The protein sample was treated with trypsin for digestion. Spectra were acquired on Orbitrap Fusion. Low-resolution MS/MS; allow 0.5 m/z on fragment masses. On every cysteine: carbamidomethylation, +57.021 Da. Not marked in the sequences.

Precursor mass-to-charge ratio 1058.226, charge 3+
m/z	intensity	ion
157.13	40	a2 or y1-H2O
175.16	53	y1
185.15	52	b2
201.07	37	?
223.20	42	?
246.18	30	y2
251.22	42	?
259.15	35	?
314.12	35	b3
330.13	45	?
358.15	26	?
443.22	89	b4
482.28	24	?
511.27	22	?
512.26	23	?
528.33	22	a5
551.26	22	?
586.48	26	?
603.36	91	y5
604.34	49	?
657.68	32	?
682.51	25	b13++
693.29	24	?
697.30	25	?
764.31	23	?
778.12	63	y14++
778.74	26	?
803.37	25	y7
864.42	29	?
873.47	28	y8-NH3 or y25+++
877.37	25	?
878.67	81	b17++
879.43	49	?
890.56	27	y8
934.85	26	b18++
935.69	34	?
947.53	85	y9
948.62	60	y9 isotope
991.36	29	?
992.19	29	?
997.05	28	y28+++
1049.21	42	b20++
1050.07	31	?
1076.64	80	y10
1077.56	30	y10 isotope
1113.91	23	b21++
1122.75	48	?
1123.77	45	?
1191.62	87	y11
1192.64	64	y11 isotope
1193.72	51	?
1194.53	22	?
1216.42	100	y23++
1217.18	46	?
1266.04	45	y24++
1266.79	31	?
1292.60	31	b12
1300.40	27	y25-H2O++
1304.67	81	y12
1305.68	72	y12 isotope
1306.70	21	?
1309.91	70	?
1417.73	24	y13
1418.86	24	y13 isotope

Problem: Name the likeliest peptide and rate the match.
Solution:
* LAEELSVGEHQVAAAIHLLDEGSTVPFIAR [99%]

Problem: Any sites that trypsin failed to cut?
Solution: Zero.

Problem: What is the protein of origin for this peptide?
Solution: RNA binding protein, contains S1 domain (Putative transcriptional accessory protein, RNA binding) (MSMEI_2765, I7G9M1), residues 21 to 50 (other genes whose proteins hold it: 1).